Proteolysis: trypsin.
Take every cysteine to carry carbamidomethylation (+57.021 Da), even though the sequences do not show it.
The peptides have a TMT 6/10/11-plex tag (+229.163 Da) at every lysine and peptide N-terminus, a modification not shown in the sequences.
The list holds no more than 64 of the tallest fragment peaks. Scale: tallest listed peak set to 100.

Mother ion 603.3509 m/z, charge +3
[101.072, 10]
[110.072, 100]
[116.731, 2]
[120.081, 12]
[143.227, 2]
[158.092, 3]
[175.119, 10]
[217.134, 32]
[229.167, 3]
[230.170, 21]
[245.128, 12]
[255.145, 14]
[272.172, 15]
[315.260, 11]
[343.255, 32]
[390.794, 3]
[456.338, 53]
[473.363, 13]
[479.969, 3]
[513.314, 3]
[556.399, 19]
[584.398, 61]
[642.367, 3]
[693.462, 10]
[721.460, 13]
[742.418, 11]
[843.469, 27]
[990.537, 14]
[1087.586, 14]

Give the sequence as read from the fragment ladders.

The 3+ precursor at m/z 603.3509 corresponds to a neutral mass of 1807.031 Da.

y series (read from the C-terminus; start 19.018, water plus a proton):
y1 175.119: +156.101 = R
y2 272.172: +97.053 = P
y4 513.314: +241.142 = possibly L/I + Q (order not shown)
y6 742.418: +229.104 = possibly Q + T (order not shown)
y7 843.469: +101.051 = T
y8 990.537: +147.068 = F
y9 1087.586: +97.049 = P
MH+ - last y ion: 720.45 = an open gap

We read the b series from the N-terminus, starting from a proton (1.007):
b1 343.255: +342.248 = L/I with the terminal +229.16
b2 456.338: +113.083 = L/I
b3 584.398: +128.060 = Q
b4 721.460: +137.062 = H

From these steps alone: LLQHPFT[gap 229.104][gap 241.142]PR. Leu and Ile weigh the same, so both are written L.

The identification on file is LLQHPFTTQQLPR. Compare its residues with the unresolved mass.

229.104 Da is TQ, whose residues add up to 229.106.
241.142 Da is QL, whose residues add up to 241.143.
Total: 1807.031 Da calculated, 1807.031 Da from the precursor.

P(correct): 0.99
Fragment ions:
* 101.07 = Q immonium
* 110.07 = H immonium
* 120.08 = F immonium
* 158.09 = y1-NH3
* 175.12 = y1
* 217.13 = PF-CO internal
* 230.17 = cleaved tag
* 245.13 = PF internal
* 255.15 = y2-NH3
* 272.17 = y2
* 315.26 = a1
* 343.26 = b1
* 456.34 = b2
* 513.31 = y4
* 556.40 = a3
* 584.40 = b3
* 693.46 = a4
* 721.46 = b4
* 742.42 = y6
* 843.47 = y7
* 990.54 = y8
* 1087.59 = y9